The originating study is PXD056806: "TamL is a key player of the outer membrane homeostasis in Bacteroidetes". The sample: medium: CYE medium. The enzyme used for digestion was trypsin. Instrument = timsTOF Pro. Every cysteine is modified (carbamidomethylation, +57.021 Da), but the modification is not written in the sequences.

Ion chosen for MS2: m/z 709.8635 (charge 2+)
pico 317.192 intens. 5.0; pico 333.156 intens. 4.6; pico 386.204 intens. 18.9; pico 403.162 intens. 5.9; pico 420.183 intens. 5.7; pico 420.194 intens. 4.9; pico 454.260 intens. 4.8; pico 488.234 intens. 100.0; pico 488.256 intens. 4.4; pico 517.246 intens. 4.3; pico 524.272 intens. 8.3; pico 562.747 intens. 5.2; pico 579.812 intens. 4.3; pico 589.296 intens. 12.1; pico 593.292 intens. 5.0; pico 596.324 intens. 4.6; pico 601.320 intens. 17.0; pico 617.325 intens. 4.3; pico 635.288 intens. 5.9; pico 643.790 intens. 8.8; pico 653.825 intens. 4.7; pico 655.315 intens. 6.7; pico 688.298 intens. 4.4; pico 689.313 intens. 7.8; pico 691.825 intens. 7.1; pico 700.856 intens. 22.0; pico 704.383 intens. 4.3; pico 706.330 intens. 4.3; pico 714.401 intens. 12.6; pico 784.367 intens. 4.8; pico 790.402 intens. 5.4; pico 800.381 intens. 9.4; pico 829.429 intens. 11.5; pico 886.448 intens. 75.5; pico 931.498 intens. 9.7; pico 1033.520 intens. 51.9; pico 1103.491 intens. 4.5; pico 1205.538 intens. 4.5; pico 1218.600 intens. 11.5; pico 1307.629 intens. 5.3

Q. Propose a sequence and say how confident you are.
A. ISNAFGDLLPEDK
Reliability: 99%

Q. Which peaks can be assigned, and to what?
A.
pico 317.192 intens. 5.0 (n/a); pico 333.156 intens. 4.6 (internal NAF); pico 386.204 intens. 18.9 (b4); pico 403.162 intens. 5.9 (n/a); pico 420.183 intens. 5.7 (n/a); pico 420.194 intens. 4.9 (n/a); pico 454.260 intens. 4.8 (n/a); pico 488.234 intens. 100.0 (y4); pico 488.256 intens. 4.4 (n/a); pico 517.246 intens. 4.3 (n/a); pico 524.272 intens. 8.3 (n/a); pico 562.747 intens. 5.2 (n/a); pico 579.812 intens. 4.3 (n/a); pico 589.296 intens. 12.1 (n/a); pico 593.292 intens. 5.0 (n/a); pico 596.324 intens. 4.6 (n/a); pico 601.320 intens. 17.0 (y5); pico 617.325 intens. 4.3 (n/a); pico 635.288 intens. 5.9 (n/a); pico 643.790 intens. 8.8 (n/a); pico 653.825 intens. 4.7 (n/a); pico 655.315 intens. 6.7 (n/a); pico 688.298 intens. 4.4 (b7-NH3); pico 689.313 intens. 7.8 (n/a); pico 691.825 intens. 7.1 (n/a); pico 700.856 intens. 22.0 (p-H2O^2+); pico 704.383 intens. 4.3 (n/a); pico 706.330 intens. 4.3 (n/a); pico 714.401 intens. 12.6 (y6); pico 784.367 intens. 4.8 (n/a); pico 790.402 intens. 5.4 (n/a); pico 800.381 intens. 9.4 (n/a); pico 829.429 intens. 11.5 (y7); pico 886.448 intens. 75.5 (y8); pico 931.498 intens. 9.7 (b9); pico 1033.520 intens. 51.9 (y9); pico 1103.491 intens. 4.5 (n/a); pico 1205.538 intens. 4.5 (n/a); pico 1218.600 intens. 11.5 (y11); pico 1307.629 intens. 5.3 (n/a)

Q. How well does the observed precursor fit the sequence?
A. Referenced to the computed m/z of 709.8617, the error is +2.5 ppm.

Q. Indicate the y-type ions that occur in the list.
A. y4, y5, y6, y7, y8, y9 and y11.

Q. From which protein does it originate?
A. P-type Zn(2+) transporter (SAMN05444388_104240, A0A1M5MP94), residues 526 to 538.

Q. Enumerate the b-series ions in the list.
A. b4 and b9.